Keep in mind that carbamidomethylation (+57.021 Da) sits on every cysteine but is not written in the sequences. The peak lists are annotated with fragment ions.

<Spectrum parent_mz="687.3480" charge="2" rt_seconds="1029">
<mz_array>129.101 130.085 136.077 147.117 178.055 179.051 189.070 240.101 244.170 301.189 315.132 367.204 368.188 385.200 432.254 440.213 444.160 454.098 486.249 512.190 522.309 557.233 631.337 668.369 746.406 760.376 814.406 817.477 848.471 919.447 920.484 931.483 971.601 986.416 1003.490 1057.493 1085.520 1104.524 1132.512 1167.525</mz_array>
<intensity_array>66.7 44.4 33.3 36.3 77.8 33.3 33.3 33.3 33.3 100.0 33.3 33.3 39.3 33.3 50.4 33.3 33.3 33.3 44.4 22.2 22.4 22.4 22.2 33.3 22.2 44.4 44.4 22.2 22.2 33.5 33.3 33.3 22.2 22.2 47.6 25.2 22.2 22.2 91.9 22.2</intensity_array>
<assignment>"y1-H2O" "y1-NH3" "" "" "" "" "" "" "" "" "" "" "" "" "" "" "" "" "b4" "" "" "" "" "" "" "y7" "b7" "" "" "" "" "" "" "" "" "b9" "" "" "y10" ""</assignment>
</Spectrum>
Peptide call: KLEDQAEQDAVK, probability 90%
Elemental formula: C57H96N16O23
Monoisotopic mass: 1372.6834 Da
Precursor error: -1.4 ppm
Bond coverage: 5 of 11
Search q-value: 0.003
Observed mass: 1372.681 Da
Stretches of unproven order: K1-L2, E3-D4, A6-E7, Q8-D9, A10-K12

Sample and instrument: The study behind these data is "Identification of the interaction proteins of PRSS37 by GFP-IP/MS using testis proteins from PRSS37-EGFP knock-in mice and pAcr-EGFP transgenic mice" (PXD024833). Sample origin: Mus musculus. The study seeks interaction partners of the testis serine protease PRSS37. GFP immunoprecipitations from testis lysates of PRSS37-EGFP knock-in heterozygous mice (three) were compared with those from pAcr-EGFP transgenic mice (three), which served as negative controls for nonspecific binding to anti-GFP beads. The sample: material: testis; genotype: PRSS37-EGFP knock-in heterozygous; extract: anti-GFP immunoprecipitation. Proteins were subjected to digestion with trypsin. Data acquired on TripleTOF 5600.